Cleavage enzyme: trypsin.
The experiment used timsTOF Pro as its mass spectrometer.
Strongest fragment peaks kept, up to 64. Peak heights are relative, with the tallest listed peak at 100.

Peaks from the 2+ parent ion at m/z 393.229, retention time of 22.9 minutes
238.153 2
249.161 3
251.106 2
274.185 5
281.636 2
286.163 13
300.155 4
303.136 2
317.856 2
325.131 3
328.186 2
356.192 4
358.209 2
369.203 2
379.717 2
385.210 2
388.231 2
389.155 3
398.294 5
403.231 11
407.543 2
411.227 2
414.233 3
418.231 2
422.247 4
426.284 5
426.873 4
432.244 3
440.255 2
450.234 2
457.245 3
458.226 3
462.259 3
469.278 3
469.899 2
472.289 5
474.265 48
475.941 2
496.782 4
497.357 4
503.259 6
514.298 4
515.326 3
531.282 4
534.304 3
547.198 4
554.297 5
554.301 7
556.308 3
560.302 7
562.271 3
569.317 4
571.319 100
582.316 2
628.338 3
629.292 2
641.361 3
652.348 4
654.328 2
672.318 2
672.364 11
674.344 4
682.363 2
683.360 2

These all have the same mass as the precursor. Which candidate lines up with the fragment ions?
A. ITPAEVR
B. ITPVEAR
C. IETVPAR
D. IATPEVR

Option A, ITPAEVR.

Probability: 98%
Assignments:
274.19: y2
286.16: y5²⁺
300.16: internal AEV
403.23: y3
474.27: y4
554.30: y5-NH3
571.32: y5
672.36: y6